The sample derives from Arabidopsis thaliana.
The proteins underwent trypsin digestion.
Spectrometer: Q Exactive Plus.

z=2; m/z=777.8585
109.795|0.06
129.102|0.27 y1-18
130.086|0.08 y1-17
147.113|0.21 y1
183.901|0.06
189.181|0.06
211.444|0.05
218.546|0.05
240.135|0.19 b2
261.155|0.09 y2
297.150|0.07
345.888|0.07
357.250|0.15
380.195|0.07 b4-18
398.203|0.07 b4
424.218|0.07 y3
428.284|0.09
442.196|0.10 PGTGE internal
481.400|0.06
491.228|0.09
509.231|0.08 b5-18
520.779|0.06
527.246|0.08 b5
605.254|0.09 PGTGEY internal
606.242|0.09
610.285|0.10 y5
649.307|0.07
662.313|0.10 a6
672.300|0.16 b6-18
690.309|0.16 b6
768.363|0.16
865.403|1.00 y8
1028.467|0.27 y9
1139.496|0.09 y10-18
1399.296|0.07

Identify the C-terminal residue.
K, that is, lysine.

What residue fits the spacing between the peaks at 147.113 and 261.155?
Taking the difference yields 114.042, in agreement with asparagine (N), residue mass 114.043.

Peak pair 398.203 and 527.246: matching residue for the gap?
The observed gap, 129.043, agrees with the residue mass of glutamate (E), 129.043.

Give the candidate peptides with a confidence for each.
{"[-17.0265]-QKGTEYPGTGEYNK": "99%"}

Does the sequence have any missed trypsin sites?
1 missed, following K2.